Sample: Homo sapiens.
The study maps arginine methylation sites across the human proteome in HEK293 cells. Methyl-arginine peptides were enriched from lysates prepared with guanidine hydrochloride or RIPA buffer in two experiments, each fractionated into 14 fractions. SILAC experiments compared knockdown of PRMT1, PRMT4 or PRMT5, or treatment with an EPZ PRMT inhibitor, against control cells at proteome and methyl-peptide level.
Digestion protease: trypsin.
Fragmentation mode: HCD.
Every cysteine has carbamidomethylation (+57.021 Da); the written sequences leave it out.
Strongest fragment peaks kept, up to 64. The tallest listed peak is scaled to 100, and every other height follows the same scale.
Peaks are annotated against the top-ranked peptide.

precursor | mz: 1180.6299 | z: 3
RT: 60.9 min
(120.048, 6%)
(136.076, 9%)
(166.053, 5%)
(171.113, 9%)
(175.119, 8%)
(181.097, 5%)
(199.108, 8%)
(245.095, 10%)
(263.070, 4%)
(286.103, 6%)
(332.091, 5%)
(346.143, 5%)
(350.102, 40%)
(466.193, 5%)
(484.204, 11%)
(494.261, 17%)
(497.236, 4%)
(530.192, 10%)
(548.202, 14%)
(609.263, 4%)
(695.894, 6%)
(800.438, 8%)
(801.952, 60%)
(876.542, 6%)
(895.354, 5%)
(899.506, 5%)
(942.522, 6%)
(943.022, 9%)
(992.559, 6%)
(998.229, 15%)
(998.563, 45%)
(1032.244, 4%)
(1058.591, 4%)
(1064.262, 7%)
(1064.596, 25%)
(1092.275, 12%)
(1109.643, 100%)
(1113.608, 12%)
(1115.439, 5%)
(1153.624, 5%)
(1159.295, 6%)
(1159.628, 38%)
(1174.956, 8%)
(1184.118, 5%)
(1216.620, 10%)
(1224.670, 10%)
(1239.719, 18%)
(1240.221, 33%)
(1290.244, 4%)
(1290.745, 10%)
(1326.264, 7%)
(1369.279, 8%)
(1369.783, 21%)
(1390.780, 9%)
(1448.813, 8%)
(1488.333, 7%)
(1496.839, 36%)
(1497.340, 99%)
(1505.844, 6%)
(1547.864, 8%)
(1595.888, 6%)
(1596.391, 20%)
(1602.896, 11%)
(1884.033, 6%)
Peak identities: 171.11 [internal GL]; 175.12 [y1]; 181.10 [internal PT-H2O]; 199.11 [internal PT]; 245.10 [internal M[+15.9949]P]; 263.07 [internal DM[+15.9949]]; 286.10 [b3-CH4SO]; 332.09 [b3-H2O]; 346.14 [internal M[+15.9949]PT]; 350.10 [b3]; 484.20 [b5-CH4SO]; 494.26 [internal PPAID]; 530.19 [b5-H2O]; 548.20 [b5]; 695.89 [y14-H2O++]; 800.44 [y8]; 801.95 [y16++]; 899.51 [y9]; 1064.26 [y33+++]; 1064.60 [y33+++ M+1]; 1109.64 [y11]; 1159.30 [prec-CH4SO+++]; 1174.96 [prec-NH3+++]; 1224.67 [y12]; 1239.72 [y25++]; 1240.22 [y25++ M+1]; 1290.24 [y26++]; 1290.75 [y26++ M+1]; 1369.28 [y28++]; 1369.78 [y28++ M+1]; 1390.78 [y14-H2O]; 1488.33 [y31-NH3++]; 1496.84 [y31++]; 1497.34 [y31++ M+1]; 1505.84 [y15]; 1595.89 [y33++]; 1596.39 [y33++ M+1]; 1602.90 [y16]
Top candidate: SDM[+15.9949]PTPGTSATPGLRPGLGKPPAIDPLVNQAAAGLR - 90%
Modifications: oxidation on M3
Chemical formula: C153H255N45O49S
Explained intensity: 73%
Source protein: Transducin-like enhancer protein 1 (TLE1, Q04724)
Protein positions: 324-359
Measured neutral mass: 3538.868 Da